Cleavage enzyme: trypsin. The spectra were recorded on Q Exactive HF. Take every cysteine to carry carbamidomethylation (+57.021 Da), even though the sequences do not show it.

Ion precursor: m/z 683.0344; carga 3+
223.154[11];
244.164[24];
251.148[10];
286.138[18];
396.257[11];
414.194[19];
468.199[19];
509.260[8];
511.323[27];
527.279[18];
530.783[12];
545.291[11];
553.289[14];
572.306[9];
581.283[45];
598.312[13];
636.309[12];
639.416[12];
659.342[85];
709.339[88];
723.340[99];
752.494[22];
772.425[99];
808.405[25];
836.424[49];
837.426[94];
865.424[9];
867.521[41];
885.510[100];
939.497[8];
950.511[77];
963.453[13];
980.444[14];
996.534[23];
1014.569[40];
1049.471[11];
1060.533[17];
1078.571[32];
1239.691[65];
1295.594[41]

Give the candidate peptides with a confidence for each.
HICGLQVGDSLDLKGPIPK
Confidence: firm, 99%

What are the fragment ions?
ion	m/z
a2	223.15
y2	244.16
b2	251.15
int(LKGP)	396.26
b4	468.20
y5	511.32
a5	553.29
b5	581.28
y6	639.42
b6	709.34
y7	752.49
b7	808.41
b16-NH3++	837.43
b8	865.42
y8	867.52
b9	980.44
b10-H2O	1049.47
y12	1239.69
b12	1295.59

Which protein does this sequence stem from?
NADH-cytochrome b5 reductase (PPAR00522_LOCUS2090, A0A7S0ULK4, Polytomella parva), residues 124 to 142.

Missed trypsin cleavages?
The enzyme failed to cut after K14, giving a count of 1.

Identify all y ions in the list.
y2, y5, y6, y7, y8 and y12.